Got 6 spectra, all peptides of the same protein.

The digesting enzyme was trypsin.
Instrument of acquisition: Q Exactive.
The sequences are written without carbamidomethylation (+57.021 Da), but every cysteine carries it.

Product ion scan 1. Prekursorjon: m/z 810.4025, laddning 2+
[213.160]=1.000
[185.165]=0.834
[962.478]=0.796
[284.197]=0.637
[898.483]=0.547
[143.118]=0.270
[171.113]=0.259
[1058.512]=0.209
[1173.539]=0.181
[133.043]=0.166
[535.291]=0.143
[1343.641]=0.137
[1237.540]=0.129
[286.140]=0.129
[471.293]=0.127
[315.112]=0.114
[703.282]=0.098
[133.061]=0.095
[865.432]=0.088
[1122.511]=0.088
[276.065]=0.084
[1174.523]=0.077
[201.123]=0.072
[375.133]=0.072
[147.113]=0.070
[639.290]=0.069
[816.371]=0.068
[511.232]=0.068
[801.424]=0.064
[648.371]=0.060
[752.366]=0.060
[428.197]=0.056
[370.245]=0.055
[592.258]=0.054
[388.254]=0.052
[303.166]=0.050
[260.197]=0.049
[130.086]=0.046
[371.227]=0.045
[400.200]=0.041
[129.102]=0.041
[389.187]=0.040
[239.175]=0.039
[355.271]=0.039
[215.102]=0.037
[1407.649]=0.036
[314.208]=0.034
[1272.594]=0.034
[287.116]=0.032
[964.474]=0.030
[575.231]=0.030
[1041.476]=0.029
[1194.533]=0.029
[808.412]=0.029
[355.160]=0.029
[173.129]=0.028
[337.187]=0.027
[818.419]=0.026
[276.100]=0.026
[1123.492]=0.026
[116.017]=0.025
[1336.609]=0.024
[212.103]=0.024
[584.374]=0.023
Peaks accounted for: y1 at 147.113; y2 at 260.197; y3 at 388.254; y4 at 535.291; y5 at 648.371; y6 at 808.412; y7 at 865.432; y8 at 962.478; y9 at 1122.511; y10 at 1237.540; y11 at 1336.609; y12 at 1407.649; b2 at 213.160; b3 at 284.197; y1-H2O at 129.102; y1-NH3 at 130.086; y3-H2O at 370.245; y3-NH3 at 371.227; y4-CH4SO at 471.293; y5-CH4SO at 584.374; y8-CH4SO at 898.483; y9-CH4SO at 1058.512; y10-CH4SO at 1173.539; y12-CH4SO at 1343.641; a2 at 185.165; int(VA-CO) at 143.118; int(VA) at 171.113; int(VD) at 215.102; int(DC) at 276.065; int(M[Oxidation]Q) at 276.100; int(AVD) at 286.140; int(CPG) at 315.112; int(VDC) at 375.133; int(IM[Oxidation]Q) at 389.187; int(PGCI) at 428.197; int(PGCIM[Oxidation]) at 575.231; immonium C(cam) at 133.043
Putative IDs:
#1 IVAVDCPGCIM[Oxidation]QIK (confidence 0.99)

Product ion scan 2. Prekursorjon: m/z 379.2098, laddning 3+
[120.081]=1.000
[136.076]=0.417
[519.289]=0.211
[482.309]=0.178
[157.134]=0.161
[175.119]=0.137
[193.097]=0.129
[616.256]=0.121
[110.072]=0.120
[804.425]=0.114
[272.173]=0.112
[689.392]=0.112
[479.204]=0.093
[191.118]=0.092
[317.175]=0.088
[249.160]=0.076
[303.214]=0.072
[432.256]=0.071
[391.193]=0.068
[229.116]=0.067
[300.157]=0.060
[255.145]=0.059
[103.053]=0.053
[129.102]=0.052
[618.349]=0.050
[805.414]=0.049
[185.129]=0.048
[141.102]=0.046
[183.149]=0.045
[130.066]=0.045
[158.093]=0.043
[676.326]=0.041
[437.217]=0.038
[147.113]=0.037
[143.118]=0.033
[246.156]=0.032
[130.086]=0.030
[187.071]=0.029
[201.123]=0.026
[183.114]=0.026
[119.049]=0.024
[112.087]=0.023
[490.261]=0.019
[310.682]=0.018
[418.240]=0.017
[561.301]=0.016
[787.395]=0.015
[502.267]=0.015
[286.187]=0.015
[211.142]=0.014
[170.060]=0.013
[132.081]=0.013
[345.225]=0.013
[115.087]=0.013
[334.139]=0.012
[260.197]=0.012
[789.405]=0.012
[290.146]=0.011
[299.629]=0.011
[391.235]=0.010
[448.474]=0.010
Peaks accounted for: y1 at 147.113; y2 at 303.214; y3 at 418.240; y4 at 519.289; y5 at 618.349; y6 at 689.392; y7 at 804.425; y1-H2O at 129.102; y1-NH3 at 130.086; y2-NH3 at 286.187; y4-NH3 at 502.267; y7-NH3 at 787.395; a2 at 191.118; int(ALD) at 300.157; immonium R-NH3 at 112.087; immonium F at 120.081
Putative IDs:
#1 FALDAVTDRK (confidence 0.99)

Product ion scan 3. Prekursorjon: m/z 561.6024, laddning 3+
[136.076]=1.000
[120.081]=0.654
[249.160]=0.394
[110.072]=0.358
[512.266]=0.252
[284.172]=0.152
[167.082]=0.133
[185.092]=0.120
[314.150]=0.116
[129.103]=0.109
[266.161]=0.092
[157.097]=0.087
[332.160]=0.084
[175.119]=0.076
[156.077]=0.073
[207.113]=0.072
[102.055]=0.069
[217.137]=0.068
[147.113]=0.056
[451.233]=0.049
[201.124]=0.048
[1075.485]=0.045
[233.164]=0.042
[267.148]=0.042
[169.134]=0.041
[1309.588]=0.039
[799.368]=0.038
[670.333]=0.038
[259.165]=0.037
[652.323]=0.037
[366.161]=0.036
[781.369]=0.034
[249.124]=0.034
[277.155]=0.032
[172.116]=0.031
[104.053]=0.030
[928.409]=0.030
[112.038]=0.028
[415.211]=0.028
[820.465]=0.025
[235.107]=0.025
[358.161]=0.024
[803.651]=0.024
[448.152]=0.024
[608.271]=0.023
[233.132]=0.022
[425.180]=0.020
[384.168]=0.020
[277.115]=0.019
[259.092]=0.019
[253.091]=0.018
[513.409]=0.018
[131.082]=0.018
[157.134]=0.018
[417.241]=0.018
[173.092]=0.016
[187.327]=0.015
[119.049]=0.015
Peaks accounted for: y1 at 147.113; y2 at 284.172; y3 at 415.211; y4 at 512.266; y6 at 670.333; y7 at 799.368; y8 at 928.409; y9 at 1075.485; y11 at 1309.588; b2 at 277.155; y1-H2O at 129.103; y2-H2O at 266.161; y2-NH3 at 267.148; y6-H2O at 652.323; y7-H2O at 781.369; a2 at 249.160; int(PS-CO) at 157.097; int(PS-H2O) at 167.082; int(PS) at 185.092; int(SF-CO) at 207.113; int(SF) at 235.107; int(EE) at 259.092; int(PSF-H2O) at 314.150; int(PSF) at 332.160; int(PMH) at 366.161; int(PSFFE) at 608.271; immonium E at 102.055; immonium M at 104.053; immonium H at 110.072; immonium F at 120.081; immonium Y at 136.076
Putative IDs:
#1 LYPSFFEEGTPMHK (confidence 0.99)

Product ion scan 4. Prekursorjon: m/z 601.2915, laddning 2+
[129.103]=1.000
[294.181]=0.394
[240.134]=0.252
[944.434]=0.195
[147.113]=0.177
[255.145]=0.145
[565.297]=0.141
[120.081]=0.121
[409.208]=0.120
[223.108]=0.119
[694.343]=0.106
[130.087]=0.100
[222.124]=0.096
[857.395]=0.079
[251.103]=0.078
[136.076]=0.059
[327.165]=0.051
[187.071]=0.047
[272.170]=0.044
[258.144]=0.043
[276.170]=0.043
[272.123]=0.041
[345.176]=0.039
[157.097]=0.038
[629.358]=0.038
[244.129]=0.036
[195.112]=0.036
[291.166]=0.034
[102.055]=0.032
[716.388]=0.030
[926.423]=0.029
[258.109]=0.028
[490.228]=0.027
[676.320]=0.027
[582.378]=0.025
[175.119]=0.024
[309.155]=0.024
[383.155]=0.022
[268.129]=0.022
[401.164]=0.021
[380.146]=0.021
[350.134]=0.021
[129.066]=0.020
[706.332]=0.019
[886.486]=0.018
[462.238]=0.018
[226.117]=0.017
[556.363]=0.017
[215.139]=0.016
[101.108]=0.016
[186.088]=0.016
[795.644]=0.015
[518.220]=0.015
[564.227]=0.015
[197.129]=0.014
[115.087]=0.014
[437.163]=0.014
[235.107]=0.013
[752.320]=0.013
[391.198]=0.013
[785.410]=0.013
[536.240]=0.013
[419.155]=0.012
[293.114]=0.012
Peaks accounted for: y1 at 147.113; y2 at 294.181; y3 at 409.208; y5 at 565.297; y6 at 694.343; y8 at 944.434; b2 at 258.144; b3 at 345.176; y1-H2O at 129.103; y1-NH3 at 130.087; y2-H2O at 276.170; y3-H2O at 391.198; y8-H2O at 926.423; b2-H2O at 240.134; b3-H2O at 327.165; b4-H2O at 490.228; a1 at 102.055; int(GV) at 157.097; int(EG) at 187.071; int(SY-CO) at 223.108; int(SY) at 251.103; int(GVD) at 272.123; int(YE) at 293.114; int(YEG) at 350.134; int(SYE) at 380.146; int(EGVD) at 401.164; int(SYEG) at 437.163; immonium K at 101.108; immonium F at 120.081; immonium Y at 136.076
Putative IDs:
#1 EKSYEGVDFK (confidence 0.99)

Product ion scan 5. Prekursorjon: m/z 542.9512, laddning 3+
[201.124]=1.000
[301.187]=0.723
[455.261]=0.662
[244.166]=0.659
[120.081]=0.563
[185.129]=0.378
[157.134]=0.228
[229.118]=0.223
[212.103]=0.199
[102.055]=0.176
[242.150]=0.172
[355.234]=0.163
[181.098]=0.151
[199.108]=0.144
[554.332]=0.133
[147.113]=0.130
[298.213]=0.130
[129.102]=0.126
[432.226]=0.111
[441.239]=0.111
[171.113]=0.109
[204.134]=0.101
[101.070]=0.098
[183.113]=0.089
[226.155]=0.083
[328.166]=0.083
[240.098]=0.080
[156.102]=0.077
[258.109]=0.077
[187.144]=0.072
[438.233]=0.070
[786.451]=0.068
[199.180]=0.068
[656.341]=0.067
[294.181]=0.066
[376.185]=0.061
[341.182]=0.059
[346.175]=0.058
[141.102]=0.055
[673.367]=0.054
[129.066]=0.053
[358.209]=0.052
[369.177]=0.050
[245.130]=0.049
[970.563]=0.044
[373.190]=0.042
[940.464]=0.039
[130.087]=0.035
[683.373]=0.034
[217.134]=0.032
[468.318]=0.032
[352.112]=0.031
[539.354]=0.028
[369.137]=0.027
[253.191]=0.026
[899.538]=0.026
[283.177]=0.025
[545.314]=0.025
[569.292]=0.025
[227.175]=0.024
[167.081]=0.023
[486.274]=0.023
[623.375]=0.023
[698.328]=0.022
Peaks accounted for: y1 at 147.113; y2 at 244.166; y3 at 358.209; y4 at 455.261; y5 at 554.332; y6 at 683.373; b2 at 229.118; b3 at 376.185; y1-H2O at 129.102; y1-NH3 at 130.087; y2-H2O at 226.155; y3-NH3 at 341.182; y4-NH3 at 438.233; y10-NH3^2 at 569.292; a2 at 201.124; int(PT-CO) at 171.113; int(PT-H2O) at 181.098; int(PT) at 199.108; int(PN) at 212.103; int(FP-CO) at 217.134; int(EQ-H2O) at 240.098; int(FP) at 245.130; int(EQ) at 258.109; int(FPT-H2O) at 328.166; int(FPT) at 346.175; immonium Q at 101.070; immonium E at 102.055; immonium F at 120.081
Putative IDs:
#1 DIFPTIEQEVPNPK (confidence 0.99)
Looks chimeric with: IALLQLMPGK (2+, m/z 542.33): b2 at 185.129; y2 at 204.134; b3 at 298.213; y3 at 301.187; y4 at 432.226; b5 at 539.354; y5 at 545.314; y6 at 673.367; y7 at 786.451; y8 at 899.538

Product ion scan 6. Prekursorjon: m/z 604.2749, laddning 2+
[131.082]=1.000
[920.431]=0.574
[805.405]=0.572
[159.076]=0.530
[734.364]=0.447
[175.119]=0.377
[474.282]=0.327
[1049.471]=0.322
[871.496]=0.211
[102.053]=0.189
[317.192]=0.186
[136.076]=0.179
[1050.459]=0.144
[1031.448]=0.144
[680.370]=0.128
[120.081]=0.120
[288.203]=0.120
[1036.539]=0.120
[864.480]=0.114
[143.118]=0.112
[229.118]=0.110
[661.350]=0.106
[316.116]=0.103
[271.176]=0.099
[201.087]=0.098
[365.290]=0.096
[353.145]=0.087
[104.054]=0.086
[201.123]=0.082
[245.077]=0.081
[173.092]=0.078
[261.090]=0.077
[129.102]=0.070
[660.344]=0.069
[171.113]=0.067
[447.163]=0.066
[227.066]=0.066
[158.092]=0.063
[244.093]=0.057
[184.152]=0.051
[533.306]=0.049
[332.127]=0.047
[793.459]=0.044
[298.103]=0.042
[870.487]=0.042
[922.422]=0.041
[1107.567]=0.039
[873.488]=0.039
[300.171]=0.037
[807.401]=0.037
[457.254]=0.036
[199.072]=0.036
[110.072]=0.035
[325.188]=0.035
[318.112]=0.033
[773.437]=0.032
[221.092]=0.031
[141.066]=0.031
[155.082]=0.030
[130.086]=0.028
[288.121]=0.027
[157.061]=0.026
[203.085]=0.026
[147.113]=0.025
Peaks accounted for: y1 at 175.119; y2 at 288.203; y3 at 474.282; y5 at 734.364; y6 at 805.405; y7 at 920.431; y8 at 1049.471; b2 at 159.076; b3 at 288.121; y1-NH3 at 158.092; y2-NH3 at 271.176; y3-NH3 at 457.254; b2-H2O at 141.066; a2 at 131.082; int(AE-CO) at 173.092; int(AE) at 201.087; int(AM) at 203.085; int(ED-H2O) at 227.066; int(ED) at 245.077; int(ME) at 261.090; int(AED-H2O) at 298.103; int(WI) at 300.171; int(AED) at 316.116; int(DAM) at 318.112; int(AME) at 332.127; immonium M at 104.054
Putative IDs:
#1 SAEDAMEWIR (confidence 0.99)

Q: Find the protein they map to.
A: (Fe-S)-binding protein (TPE_1245, S5ZU81, Treponema pedis).

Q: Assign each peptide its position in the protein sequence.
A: EKSYEGVDFK (35-44), SAEDAMEWIR (84-93), FALDAVTDRK (403-412), DIFPTIEQEVPNPK (461-474), LYPSFFEEGTPMHK (561-574), IVAVDCPGCIMQIK (679-692).

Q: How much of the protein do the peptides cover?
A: Sequence coverage: 72/718 residues, 10%.